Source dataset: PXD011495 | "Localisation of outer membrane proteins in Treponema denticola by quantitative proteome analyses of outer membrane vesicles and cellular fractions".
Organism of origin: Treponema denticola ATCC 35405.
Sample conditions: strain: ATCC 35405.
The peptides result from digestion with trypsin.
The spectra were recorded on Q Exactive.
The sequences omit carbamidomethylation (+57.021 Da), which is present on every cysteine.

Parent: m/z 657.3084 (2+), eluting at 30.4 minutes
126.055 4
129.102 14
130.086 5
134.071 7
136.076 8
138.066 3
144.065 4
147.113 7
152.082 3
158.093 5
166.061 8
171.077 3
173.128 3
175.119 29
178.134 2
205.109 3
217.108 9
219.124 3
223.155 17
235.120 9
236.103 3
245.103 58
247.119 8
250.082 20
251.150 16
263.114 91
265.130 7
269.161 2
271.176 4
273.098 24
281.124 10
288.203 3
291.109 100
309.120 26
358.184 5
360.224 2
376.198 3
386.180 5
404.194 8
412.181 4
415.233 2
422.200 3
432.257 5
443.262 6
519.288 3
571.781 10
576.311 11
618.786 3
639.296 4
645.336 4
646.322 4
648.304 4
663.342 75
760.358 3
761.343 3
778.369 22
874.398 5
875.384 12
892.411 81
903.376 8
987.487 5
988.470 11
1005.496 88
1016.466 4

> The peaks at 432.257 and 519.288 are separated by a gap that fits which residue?
The residue mass of serine (S) is 87.032, which matches the gap of 87.031.

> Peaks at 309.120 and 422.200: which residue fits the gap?
The spacing of 113.080 matches leucine or isoleucine (L/I), whose residue mass is 113.084.

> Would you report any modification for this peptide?
Yes, the peptide carries acetylation on the N-terminus.

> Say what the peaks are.
175.119	y1 +R
288.203	y2 +L
432.257	y4 +GS
519.288	y5 +S
576.311	y6 +G
663.342	y7 +S
778.369	y8 +D
892.411	y9 +N
1005.496	y10 +L
571.781	y11 2+ +H
309.120	b2 +[Acetyl]-EH
422.200	b3 +L
158.093	y1-NH3
271.176	y2-NH3
415.233	y4-NH3
645.336	y7-H2O
760.358	y8-H2O
761.343	y8-NH3
874.398	y9-H2O
875.384	y9-NH3
987.487	y10-H2O
988.470	y10-NH3
291.109	b2-H2O
404.194	b3-H2O
144.065	a1
281.124	a2
648.304	p-H2O 2+
223.155	HL-CO internal
251.150	HL internal

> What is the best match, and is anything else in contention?
[Acetyl]-EHLNDSGSGSLR, 90%

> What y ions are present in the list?
y1, y2, y4, y5, y6, y7, y8, y9, y10 and y11.

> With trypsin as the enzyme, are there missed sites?
No site was missed.